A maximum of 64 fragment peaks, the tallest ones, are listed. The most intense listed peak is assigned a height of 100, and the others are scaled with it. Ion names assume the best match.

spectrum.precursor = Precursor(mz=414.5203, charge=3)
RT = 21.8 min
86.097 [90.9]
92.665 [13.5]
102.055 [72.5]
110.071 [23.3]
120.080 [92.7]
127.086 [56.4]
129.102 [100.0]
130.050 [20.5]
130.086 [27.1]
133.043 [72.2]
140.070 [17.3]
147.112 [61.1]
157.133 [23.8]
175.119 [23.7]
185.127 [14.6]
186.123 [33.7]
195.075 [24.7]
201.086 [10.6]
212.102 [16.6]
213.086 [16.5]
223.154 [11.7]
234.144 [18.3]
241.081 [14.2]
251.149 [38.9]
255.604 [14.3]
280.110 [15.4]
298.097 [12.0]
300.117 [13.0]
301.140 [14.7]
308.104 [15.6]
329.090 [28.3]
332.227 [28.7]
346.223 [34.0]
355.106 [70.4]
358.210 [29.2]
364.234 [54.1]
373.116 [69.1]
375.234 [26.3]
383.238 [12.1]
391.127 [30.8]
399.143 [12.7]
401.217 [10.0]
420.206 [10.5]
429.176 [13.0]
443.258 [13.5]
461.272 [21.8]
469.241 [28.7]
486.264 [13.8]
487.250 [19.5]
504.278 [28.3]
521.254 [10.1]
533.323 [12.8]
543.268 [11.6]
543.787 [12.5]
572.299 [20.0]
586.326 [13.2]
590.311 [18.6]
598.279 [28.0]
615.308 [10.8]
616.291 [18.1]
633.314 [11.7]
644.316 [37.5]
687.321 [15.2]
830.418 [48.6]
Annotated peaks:
  102.055 a1
  120.080 Imm-F
  129.102 y1-H2O
  130.086 y1-NH3
  133.043 Imm-C(cam)
  147.112 y1
  213.086 b2-H2O
  358.210 y3-NH3
  373.116 b3-H2O
  375.234 y3
  391.127 b3
  486.264 y4-H2O
  487.250 y4-NH3
  504.278 y4
  615.308 y5-H2O
  616.291 y5-NH3
  633.314 y5
Proposed sequence: ETC(+57.02)FAEEGK(+43.01)K (confidence 0.90)
Mods: carbamidomethylation on C3 and carbamylation on K9
Elemental formula: C51H80N14O20S
Calculated monoisotopic mass: 1240.5394 Da
Precursor mass error: -0.3 ppm
Explained intensity: 39%
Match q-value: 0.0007
Organism: Homo sapiens
Residues whose order the peaks leave open: E1-C3, F4-A5, G8-K9

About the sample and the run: The specimen is from Homo sapiens. Salivary proteins methanol/chloroform precipitated, FASP trypsin digestion, C18 desalting; nanoLC C18 (60 min 6-40% acetonitrile gradient) on Q Exactive Orbitrap, top-10 data-dependent acquisition, positive mode. Conditions of this sample: material: saliva. Enzymatic digestion was performed using trypsin. The peptide ions were fragmented by HCD; the mass spectrometer was Q Exactive.